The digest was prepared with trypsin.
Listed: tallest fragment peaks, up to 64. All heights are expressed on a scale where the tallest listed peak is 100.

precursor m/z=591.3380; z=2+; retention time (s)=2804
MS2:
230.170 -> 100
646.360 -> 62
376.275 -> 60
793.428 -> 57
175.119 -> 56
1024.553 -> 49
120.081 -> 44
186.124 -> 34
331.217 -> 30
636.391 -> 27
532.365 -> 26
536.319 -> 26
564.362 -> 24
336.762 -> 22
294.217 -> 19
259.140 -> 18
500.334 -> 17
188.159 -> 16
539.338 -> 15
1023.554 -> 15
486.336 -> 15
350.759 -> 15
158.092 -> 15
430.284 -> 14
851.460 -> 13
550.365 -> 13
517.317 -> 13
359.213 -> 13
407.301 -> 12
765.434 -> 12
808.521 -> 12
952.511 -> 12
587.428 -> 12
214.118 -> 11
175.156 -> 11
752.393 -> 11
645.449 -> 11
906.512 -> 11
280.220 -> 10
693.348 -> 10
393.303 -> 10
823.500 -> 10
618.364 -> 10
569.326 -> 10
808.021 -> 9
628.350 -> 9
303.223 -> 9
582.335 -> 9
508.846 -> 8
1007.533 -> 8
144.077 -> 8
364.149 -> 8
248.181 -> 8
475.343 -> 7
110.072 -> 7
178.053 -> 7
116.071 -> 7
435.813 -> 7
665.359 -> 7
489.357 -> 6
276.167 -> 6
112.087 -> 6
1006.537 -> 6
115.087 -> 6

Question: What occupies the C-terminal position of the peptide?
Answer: It is arginine (R).

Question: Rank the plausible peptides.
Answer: {"(tmt)-TVSEFITR": "very high"}

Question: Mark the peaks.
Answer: 175.119 is y1; 276.167 is y2; 536.319 is y4; 665.359 is y5; 752.393 is y6; 851.460 is y7; 331.217 is b1; 430.284 is b2; 517.317 is b3; 646.360 is b4; 793.428 is b5; 906.512 is b6; 158.092 is y1-NH3; 259.140 is y2-NH3; 628.350 is b4-H2O; 303.223 is a1; 618.364 is a4; 765.434 is a5; 582.335 is parent-H2O++; 364.149 is SEF internal; 112.087 is R-NH3 immonium; 120.081 is F immonium; 230.170 is whole tag

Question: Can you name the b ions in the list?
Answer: b1, b2, b3, b4, b5 and b6.

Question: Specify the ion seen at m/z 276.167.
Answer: m/z 276.167 is assigned as y2, that is, the last 2 residues (TR), charge 1+.

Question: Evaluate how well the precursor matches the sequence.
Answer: -3.4 ppm, based on a calculated m/z of 591.3400.